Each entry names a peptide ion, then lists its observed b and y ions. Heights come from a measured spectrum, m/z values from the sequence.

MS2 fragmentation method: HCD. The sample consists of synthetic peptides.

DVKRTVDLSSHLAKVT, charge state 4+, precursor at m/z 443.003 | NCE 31
```
110.07/778 (imm H)
120.07/1000 (y1)
215.10/165 (b2)
219.13/166 (y2)
250.15/27 (b4^2+)
266.18/73 (y5^2+)
300.68/58 (b5^2+)
319.19/14 (y9^3+)
334.71/165 (y6^2+)
347.23/117 (y3)
350.21/127 (b6^2+)
378.22/87 (y7^2+)
407.72/228 (b7^2+)
413.55/207 (b11^3+)
418.27/324 (y4)
421.74/80 (y8^2+)
451.25/118 (b12^3+)
464.27/84 (b8^2+)
474.93/94 (b13^3+)
476.27/165 (y13^3+)
478.28/145 (y9^2+)
507.78/66 (b9^2+)
517.63/215 (b14^3+)
518.97/737 (y14^3+)
531.35/227 (y5)
535.80/92 (y10^2+)
550.65/226 (b15^3+)
551.30/197 (b10^2+)
551.99/53 (y15^3+)
585.33/13 (y11^2+)
600.35/123 (b5)
619.83/351 (b11^2+)
668.41/35 (y6)
676.37/158 (b12^2+)
699.41/43 (b6)
711.89/207 (b13^2+)
755.44/11 (y7)
775.94/50 (b14^2+)
777.95/9 (y14^2+)
814.44/73 (b7)
842.47/19 (y8)
927.53/26 (b8)
1014.56/21 (b9)
1101.59/50 (b10)
```

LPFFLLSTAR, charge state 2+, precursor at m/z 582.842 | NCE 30
```
175.12/199 (y1)
211.14/490 (b2)
347.20/53 (y3)
358.21/157 (b3)
434.24/270 (y4)
505.28/189 (b4)
526.30/1000 (y9^2+)
547.32/335 (y5)
618.36/134 (b5)
660.40/334 (y6)
731.45/119 (b6)
807.47/412 (y7)
954.54/467 (y8)
1051.59/94 (y9)
```

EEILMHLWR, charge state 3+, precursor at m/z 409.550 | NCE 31
```
175.12/148 (y1)
237.64/6 (y3^2+)
259.09/33 (b2)
306.17/1000 (y4^2+)
361.20/250 (y2)
371.69/379 (y5^2+)
428.24/257 (y6^2+)
474.28/577 (y3)
484.78/69 (y7^2+)
611.34/699 (y4)
742.38/399 (y5)
855.47/116 (y6)
```

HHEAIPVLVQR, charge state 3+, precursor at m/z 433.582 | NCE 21
```
175.12/29 (y1)
201.63/14 (y3^2+)
238.11/75 (b4^2+)
258.17/44 (y4^2+)
275.13/94 (b2)
294.65/91 (b5^2+)
303.18/66 (y2)
343.17/281 (b6^2+)
356.23/1000 (y6^2+)
392.71/56 (b7^2+)
402.25/209 (y3)
404.17/24 (b3)
412.77/9 (y7^2+)
449.25/21 (b8^2+)
475.20/417 (b4)
515.33/572 (y4)
588.29/746 (b5)
614.40/146 (y5)
711.45/475 (y6)
784.41/105 (b7)
897.49/16 (b8)
```

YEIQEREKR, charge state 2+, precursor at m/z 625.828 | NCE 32
```
175.12/938 (y1)
293.11/379 (b2)
294.68/116 (y4^2+)
303.21/1000 (y2)
406.20/49 (b3)
423.23/52 (y6^2+)
432.26/64 (y3)
479.78/666 (y7^2+)
588.36/73 (y4)
819.40/79 (b6)
948.44/653 (b7)
1076.54/699 (b8)
```

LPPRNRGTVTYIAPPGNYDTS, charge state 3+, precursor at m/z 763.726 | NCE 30
```
106.05/10 (y1)
207.10/120 (y2)
211.14/5 (b2)
322.12/12 (y3)
367.72/2 (b6^2+)
464.30/3 (b4)
485.19/7 (y4)
496.29/5 (b9^2+)
546.82/15 (b10^2+)
628.35/94 (b11^2+)
684.89/253 (b12^2+)
720.41/1000 (b13^2+)
734.44/4 (b6)
753.30/28 (y7)
768.94/93 (b14^2+)
817.46/5 (b15^2+)
845.97/98 (b16^2+)
850.36/161 (y8)
902.99/266 (b17^2+)
921.39/13 (y9)
984.53/68 (b18^2+)
1040.02/4 (y19^2+)
1042.04/154 (b19^2+)
1092.56/3 (b20^2+)
1439.81/4 (b13)
```

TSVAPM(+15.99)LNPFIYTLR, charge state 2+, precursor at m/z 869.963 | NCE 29
```
175.12/76 (y1)
189.09/90 (b2)
288.16/234 (b3)
359.19/143 (b4)
389.25/51 (y3)
456.25/14 (b5)
552.31/124 (y4)
642.34/23 (y10^2+)
665.40/17 (y5)
690.87/1000 (y11^2+)
716.36/32 (b7)
726.39/200 (y12^2+)
830.41/17 (b8)
909.52/439 (y7)
1023.56/219 (y8)
1136.65/135 (y9)
1283.68/42 (y10)
1380.73/425 (y11)
1451.72/38 (b13)
1451.77/38 (y12)
```

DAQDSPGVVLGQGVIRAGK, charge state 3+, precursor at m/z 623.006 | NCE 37
```
147.11/82 (y1)
187.07/342 (b2)
204.13/42 (y2)
216.14/16 (y4^2+)
275.17/61 (y3)
315.13/112 (b3)
350.73/18 (y7^2+)
414.76/17 (y8^2+)
430.16/41 (b4)
431.27/121 (y4)
443.27/72 (y9^2+)
499.81/81 (y10^2+)
517.19/22 (b5)
544.36/194 (y5)
549.34/83 (y11^2+)
598.88/33 (y12^2+)
627.39/52 (y13^2+)
643.42/65 (y6)
671.26/18 (b7)
675.91/342 (y14^2+)
700.45/469 (y7)
719.43/67 (y15^2+)
776.94/31 (y16^2+)
828.51/158 (y8)
885.53/1000 (y9)
998.61/683 (y10)
1097.68/431 (y11)
1196.75/42 (y12)
1253.77/85 (y13)
1350.82/58 (y14)
1437.85/11 (y15)
```